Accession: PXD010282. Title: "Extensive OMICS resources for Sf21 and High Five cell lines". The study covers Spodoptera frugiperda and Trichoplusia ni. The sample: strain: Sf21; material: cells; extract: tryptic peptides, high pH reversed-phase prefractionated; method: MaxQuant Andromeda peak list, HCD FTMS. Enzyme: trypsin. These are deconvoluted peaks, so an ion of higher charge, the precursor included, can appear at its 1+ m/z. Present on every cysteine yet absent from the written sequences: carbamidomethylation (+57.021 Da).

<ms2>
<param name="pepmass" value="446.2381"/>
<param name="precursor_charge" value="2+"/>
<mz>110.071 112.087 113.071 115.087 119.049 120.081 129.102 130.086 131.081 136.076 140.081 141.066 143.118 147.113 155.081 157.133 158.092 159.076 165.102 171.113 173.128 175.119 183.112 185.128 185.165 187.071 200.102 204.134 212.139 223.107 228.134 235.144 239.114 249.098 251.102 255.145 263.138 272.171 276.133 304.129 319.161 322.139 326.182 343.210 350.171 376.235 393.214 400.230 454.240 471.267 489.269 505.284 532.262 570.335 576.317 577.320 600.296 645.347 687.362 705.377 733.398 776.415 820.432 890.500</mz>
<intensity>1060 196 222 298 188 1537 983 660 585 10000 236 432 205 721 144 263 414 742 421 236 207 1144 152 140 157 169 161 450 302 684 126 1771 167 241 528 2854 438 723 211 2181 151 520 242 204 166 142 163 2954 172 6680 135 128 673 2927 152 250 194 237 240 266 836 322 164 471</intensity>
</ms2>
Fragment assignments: 175.119 is y1 +R, 272.171 is y2 +P, 343.210 is y3 +A, 400.230 is y4 +G, 471.267 is y5 +A, 570.335 is y6 +V, 733.398 is y7 +Y, 820.432 is y8 +S, 159.076 is b2 +AS, 322.139 is b3 +Y, 158.092 is y1-NH3, 255.145 is y2-NH3, 326.182 is y3-NH3, 454.240 is y5-NH3, 141.066 is b2-H2O, 304.129 is b3-H2O, 131.081 is a2, 143.118 is int. VA-CO, 171.113 is int. VA, 200.102 is int. AGA, 223.107 is int. SY-CO, 228.134 is int. VAG, 235.144 is int. YV-CO, 251.102 is int. SY, 263.138 is int. YV, 350.171 is int. SYV, 112.087 is imm(R-NH3), 136.076 is imm(Y)
Interpretation: ASYVAGAPR
Confidence in the match: 99%
Could also be: nothing close
Modifications: none
Elemental formula: C39H62N12O12
Matched intensity: 75%
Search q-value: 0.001